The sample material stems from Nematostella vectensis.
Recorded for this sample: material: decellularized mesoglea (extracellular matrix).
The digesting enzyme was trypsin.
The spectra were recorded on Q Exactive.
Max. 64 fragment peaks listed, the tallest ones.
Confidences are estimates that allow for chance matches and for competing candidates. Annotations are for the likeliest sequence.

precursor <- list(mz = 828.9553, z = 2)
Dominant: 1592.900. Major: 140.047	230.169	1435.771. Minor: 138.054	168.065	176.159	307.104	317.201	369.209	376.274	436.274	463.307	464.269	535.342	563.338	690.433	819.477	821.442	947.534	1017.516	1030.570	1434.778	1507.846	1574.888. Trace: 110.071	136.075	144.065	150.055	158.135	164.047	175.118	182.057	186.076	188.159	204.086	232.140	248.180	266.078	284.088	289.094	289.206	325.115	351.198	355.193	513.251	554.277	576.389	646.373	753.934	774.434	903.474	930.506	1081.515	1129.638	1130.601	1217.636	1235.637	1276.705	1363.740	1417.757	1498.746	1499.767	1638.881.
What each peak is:
m/z 376.274: y1
m/z 463.307: y2
m/z 576.389: y3
m/z 690.433: y4
m/z 819.477: y5
m/z 947.534: y6
m/z 317.201: b1
m/z 464.269: b2
m/z 563.338: b3
m/z 1081.515: b7
m/z 930.506: y6-NH3
m/z 1030.570: y7-CH4SO
m/z 1129.638: y8-CH4SO
m/z 1276.705: y9-CH4SO
m/z 646.373: b4-CH4SO
m/z 774.434: b5-CH4SO
m/z 903.474: b6-CH4SO
m/z 1017.516: b7-CH4SO
m/z 1130.601: b8-CH4SO
m/z 1217.636: b9-CH4SO
m/z 289.206: a1
m/z 436.274: a2
m/z 535.342: a3
m/z 230.169: intact tag
Likeliest peptide: [TMT6plex]-SFVM[Oxidation]QENISK[TMT6plex]
How sure: firm, 99%
Monoisotopic mass: 1655.8958 Da; Error: +0.1 ppm; Matched intensity: 40%; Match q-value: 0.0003; Species: Nematostella vectensis; Residues whose order the peaks leave open: none